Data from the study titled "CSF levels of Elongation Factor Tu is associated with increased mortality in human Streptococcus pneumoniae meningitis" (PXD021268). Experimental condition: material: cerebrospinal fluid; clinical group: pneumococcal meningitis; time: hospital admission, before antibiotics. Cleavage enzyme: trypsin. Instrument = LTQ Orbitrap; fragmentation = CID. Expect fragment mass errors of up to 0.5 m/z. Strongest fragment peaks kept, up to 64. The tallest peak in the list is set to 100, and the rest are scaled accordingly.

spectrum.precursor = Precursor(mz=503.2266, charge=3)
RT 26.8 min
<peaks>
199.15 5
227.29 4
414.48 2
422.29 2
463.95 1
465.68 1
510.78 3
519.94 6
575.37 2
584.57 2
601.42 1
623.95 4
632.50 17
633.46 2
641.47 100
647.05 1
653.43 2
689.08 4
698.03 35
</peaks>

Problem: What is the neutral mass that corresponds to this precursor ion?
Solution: It comes to 1506.658 Da, via (m/z − 1.00728) × 3.

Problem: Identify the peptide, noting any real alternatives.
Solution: ILNEHTFC[Carbamidomethyl]AGMSK
Conf.: firm, 99%

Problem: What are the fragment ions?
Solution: 199.15 a2, 227.29 b2, 510.78 y9-H2O^2, 519.94 y9^2, 575.37 y10-H2O^2, 584.57 y10^2, 632.50 y11-H2O^2, 641.47 y11^2, 653.43 y6, 689.08 y12-H2O^2, 698.03 y12^2

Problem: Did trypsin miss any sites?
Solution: None were missed.